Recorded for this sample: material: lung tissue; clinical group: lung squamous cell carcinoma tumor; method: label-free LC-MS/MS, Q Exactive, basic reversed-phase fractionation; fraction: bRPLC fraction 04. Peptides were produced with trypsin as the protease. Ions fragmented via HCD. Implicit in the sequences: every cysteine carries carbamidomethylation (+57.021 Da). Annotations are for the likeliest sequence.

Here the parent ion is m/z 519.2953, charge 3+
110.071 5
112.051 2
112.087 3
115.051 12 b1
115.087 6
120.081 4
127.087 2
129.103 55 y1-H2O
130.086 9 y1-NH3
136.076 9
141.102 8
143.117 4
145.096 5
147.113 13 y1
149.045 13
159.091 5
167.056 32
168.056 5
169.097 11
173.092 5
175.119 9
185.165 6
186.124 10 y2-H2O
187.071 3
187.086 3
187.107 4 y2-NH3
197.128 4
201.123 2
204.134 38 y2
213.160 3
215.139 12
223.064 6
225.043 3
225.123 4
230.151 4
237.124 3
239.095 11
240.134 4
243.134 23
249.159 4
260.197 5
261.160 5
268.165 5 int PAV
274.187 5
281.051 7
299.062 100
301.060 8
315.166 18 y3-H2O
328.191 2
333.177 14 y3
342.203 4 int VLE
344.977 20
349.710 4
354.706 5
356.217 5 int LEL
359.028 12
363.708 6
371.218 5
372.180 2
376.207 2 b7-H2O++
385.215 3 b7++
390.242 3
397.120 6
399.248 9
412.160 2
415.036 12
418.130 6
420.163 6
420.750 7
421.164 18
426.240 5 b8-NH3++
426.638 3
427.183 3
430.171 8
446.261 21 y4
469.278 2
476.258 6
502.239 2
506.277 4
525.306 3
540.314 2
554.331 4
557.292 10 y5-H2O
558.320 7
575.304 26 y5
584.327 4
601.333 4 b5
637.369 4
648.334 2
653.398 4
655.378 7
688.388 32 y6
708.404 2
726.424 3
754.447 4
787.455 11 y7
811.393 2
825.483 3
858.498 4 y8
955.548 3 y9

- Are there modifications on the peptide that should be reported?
  Yes (carbamylation on the N-terminus).

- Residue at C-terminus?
  Lysine (K).

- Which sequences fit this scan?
  [Carbamyl]-ATKKEPAVLELEGK - secure, 99%